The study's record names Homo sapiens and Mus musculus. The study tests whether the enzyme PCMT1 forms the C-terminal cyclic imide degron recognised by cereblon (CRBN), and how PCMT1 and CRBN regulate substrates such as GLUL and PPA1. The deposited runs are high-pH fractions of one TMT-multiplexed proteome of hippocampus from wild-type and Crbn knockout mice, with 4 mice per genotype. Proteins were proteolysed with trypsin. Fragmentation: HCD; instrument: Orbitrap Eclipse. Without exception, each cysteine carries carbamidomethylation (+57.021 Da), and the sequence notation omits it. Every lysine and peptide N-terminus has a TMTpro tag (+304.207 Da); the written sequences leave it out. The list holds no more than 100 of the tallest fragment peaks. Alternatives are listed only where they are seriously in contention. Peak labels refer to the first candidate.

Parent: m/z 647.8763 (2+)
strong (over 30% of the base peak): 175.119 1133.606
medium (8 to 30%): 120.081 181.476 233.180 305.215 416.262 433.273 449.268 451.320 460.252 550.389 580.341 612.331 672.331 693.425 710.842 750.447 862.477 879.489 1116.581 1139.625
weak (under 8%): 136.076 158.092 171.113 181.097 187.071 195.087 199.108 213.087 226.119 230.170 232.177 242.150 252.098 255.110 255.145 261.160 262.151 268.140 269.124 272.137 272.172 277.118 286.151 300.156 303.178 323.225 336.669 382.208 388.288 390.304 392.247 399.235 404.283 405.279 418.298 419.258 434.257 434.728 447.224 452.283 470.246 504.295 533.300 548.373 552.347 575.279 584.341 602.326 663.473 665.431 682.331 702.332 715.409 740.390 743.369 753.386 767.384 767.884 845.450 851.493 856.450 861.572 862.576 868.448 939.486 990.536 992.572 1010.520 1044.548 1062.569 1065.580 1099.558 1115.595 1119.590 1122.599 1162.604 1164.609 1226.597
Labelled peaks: 175.12 = y1+ +R | 303.18 = y2+ +Q | 416.26 = y3+ +L | 602.33 = y5+ +GE | 715.41 = y6+ +L | 862.48 = y7+ +F | 433.27 = b1+ +Q | 580.34 = b2+ +F | 693.43 = b3+ +L | 750.45 = b4+ +G | 879.49 = b5+ +E | 992.57 = b6+ +L | 158.09 = y1-NH3+ | 286.15 = y2-NH3+ | 399.24 = y3-NH3+ | 845.45 = y7-NH3+ | 405.28 = a1+ | 552.35 = a2+ | 665.43 = a3+ | 851.49 = a5+ | 300.16 = int. LGE | 447.22 = int. FLGE | 120.08 = immonium F | 305.22 = whole tag
Best hit: QFLGELQR
ID confidence: 99%
Modified residues: only the fixed ones
Precursor error: +1.1 ppm
Backbone bonds with an ion: 7 of 7
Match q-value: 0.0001
From protein: Nesprin-1 (Syne1, Q6ZWR6)
Protein's organism: Mus musculus
Precursor neutral mass: 1293.738 Da
Stretches of unproven order: none